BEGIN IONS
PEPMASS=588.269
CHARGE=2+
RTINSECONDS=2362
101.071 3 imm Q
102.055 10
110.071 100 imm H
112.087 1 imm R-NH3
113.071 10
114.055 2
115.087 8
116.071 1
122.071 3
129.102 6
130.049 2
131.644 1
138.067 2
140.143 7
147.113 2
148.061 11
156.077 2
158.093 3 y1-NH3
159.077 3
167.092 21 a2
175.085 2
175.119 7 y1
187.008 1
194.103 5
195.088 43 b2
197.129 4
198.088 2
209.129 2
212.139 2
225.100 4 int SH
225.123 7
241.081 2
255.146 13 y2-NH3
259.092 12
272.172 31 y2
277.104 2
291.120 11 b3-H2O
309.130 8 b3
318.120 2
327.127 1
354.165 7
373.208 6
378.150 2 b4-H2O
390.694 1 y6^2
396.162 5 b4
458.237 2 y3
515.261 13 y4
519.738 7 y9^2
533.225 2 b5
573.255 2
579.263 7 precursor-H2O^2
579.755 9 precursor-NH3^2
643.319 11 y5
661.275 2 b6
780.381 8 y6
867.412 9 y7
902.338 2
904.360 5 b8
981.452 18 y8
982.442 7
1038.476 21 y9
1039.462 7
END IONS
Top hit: HGNSHQGE(+57.02)PR, 90%
Mods: carbamidomethylation on E8
Formula: C46H70N20O17
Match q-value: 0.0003
Source protein: Keratin, type I cytoskeletal 10 (KRT10, P13645)
Species: Homo sapiens
Precursor neutral mass: 1174.523 Da
Order not fixed by the main ion series: none

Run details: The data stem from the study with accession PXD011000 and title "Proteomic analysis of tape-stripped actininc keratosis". The biological material was derived from Homo sapiens. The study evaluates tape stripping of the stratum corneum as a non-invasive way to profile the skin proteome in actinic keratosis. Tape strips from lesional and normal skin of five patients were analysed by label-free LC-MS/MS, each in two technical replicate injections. The digesting enzyme was trypsin. Setup: Q Exactive, HCD.